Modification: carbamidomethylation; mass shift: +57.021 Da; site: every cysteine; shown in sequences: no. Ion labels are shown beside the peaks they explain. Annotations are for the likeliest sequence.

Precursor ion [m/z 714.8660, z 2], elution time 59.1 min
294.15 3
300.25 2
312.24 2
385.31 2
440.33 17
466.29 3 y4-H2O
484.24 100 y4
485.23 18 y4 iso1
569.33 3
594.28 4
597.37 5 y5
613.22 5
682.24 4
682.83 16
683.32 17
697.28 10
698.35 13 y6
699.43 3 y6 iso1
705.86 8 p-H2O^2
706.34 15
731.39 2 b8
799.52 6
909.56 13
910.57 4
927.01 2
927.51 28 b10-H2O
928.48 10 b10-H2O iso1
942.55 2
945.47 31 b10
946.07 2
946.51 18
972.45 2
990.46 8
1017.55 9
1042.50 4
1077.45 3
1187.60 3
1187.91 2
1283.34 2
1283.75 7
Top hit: TADVTGSVTLPPDR
Confidence in the match: high
Modified residues: none
Formula: C60H101N17O23
Calculated monoisotopic mass: 1427.7256 Da
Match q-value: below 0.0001
From protein: Elongation factor Tu (AB1Y20_009925, A0AB34K1T4)
Location: 391-404
Taxon: Prymnesium parvum
Precursor neutral mass: 1427.717 Da
Residues the ladder does not order: T1-V8, P11-R14

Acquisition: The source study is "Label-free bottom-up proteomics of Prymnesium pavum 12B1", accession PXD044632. Organism: Prymnesium parvum. Recorded for this sample: strain: 12B1; material: lyophilized cell pellet; extract: tryptic peptides (urea/SDS lysate). Proteins were digested with trypsin. The measurements used Orbitrap Fusion as the mass spectrometer and CID for fragmentation. Fragment m/z values are accurate only to about 0.5.